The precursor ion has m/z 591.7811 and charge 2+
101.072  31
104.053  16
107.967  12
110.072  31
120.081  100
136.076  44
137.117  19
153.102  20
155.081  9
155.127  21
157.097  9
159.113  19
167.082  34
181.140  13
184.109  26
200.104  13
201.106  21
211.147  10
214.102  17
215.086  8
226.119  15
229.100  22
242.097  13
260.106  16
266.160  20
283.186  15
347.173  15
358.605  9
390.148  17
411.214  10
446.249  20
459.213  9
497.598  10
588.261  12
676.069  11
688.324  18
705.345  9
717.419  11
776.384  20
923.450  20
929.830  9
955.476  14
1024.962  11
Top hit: QMFAQMYQK[Label:13C(6)15N(2)]
Confidence: 0.99
Also possible: nothing close
Mods: a heavy SILAC label on K9 | Precursor error: +2.0 ppm | Matched intensity: 55% | Backbone bonds with an ion: 6 of 8 | From protein: Annexin A7 (ANXA7, P20073) | Location: 456-464 | Organism: Homo sapiens | Order taken from the database: Q1-M2, Q5-M6
Ions assigned:
120.081	imm F
136.076	imm Y
101.072	a1
155.127	y1
776.384	y6
266.160	y2-NH3
446.249	y3
923.450	y7
137.117	y1-H2O
688.324	y5-NH3
390.148	b3-NH3
260.106	b2
104.053	imm M
283.186	y2
347.173	int FAQ
242.097	b2-H2O
200.104	int AQ
588.261	b5-H2O
705.345	y5

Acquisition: Material from Homo sapiens was analysed. Conditions of this sample: strain: SNU-1; material: cells; health: stomach cancer; fraction: fraction 7. The digest was prepared with trypsin. MS/MS on Q Exactive, fragmentation by HCD.